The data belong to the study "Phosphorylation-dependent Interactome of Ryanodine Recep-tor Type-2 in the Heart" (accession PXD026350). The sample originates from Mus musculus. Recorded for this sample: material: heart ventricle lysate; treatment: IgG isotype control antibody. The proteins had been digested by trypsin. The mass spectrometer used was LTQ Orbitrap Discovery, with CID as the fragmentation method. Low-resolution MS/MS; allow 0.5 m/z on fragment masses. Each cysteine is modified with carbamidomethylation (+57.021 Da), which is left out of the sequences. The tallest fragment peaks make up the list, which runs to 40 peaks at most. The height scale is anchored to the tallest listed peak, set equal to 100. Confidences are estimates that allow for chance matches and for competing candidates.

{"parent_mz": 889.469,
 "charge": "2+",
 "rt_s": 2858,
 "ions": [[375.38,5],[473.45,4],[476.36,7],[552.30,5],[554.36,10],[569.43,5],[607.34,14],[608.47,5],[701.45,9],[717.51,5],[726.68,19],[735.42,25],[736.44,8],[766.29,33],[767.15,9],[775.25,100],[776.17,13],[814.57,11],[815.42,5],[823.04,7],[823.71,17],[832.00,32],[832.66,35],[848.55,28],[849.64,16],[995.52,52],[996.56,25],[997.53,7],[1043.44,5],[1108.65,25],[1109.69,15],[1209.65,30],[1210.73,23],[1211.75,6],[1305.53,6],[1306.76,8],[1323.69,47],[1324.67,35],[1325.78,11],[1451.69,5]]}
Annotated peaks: y3 375.38 | y4 476.36 | y5 607.34 | y6 735.42 | y7 848.55 | y8 995.52 | y9 1108.65 | y10 1209.65 | y11 1323.69 | y12 1451.69 | y12++ 726.68 | y13++ 775.25 | y14++ 832.00 | b5 569.43 | b9 1043.44 | y11-NH3 1306.76 | y14-H2O++ 823.04 | b5-NH3 552.30 | b7-NH3 or y13-H2O++ 766.29 | y5 13C 608.47 | y6 13C 736.44 | y7 13C 849.64 | y8 13C 996.56 | y9 13C 1109.69 | y10 13C 1210.73 | y11 13C 1324.67
Ranking:
1. DNPKNTLFLQMTSLR: 75%
2. DNPKNTLFLQMTSIR: 25%
These differ only by I and L, which have the same mass.
Observed mass: 1776.923 Da